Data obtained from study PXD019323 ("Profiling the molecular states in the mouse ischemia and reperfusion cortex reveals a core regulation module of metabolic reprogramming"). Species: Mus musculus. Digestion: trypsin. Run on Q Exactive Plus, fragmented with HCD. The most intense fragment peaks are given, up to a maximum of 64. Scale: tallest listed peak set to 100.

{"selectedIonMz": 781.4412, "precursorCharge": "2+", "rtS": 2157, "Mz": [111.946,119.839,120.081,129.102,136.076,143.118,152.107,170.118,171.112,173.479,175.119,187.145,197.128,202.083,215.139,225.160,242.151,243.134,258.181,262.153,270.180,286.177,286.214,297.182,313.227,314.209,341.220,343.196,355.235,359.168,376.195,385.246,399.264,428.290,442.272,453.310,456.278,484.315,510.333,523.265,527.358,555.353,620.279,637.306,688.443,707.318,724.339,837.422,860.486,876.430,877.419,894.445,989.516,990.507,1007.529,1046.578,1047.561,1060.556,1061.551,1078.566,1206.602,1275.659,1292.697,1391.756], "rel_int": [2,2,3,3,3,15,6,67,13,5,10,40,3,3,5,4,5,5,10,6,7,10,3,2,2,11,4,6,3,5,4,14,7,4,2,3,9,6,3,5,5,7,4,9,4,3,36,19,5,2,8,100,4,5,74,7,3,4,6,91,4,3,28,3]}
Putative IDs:
- GLVK[hydroxyisobutyryl]ALGLSNFNSR [90%]
Mods: hydroxyisobutyrylation on K4; Formula: C69H116N20O21; Calculated mass: 1560.8624 Da; Error: +3.5 ppm; Backbone bonds with an ion: 12 of 13; Measured neutral mass: 1560.868 Da; Order not shown by the fragments: G1-L2
Identified fragments: y1 = 175.119, y2 = 262.153, y3 = 376.195, y4 = 523.265, y5 = 637.306, y6 = 724.339, y7 = 837.422, y8 = 894.445, y9 = 1007.529, y10 = 1078.566, y11 = 1292.697, y12 = 1391.756, b2 = 171.112, b3 = 270.180, b4 = 484.315, b5 = 555.353, y3-17 = 359.168, y5-17 = 620.279, y6-17 = 707.318, y8-18 = 876.430, y8-17 = 877.419, y9-18 = 989.516, y9-17 = 990.507, y10-18 = 1060.556, a2 = 143.118, a5 = 527.358, int. SN = 202.083, int. ALG = 242.151, int. K[hydroxyisobutyryl]A-28 = 258.181, int. K[hydroxyisobutyryl]A = 286.177, int. VK[hydroxyisobutyryl]-28 = 286.214, int. VK[hydroxyisobutyryl] = 314.209, int. ALGL = 355.235, int. VK[hydroxyisobutyryl]A = 385.246, int. K[hydroxyisobutyryl]AL = 399.264, imm F = 120.081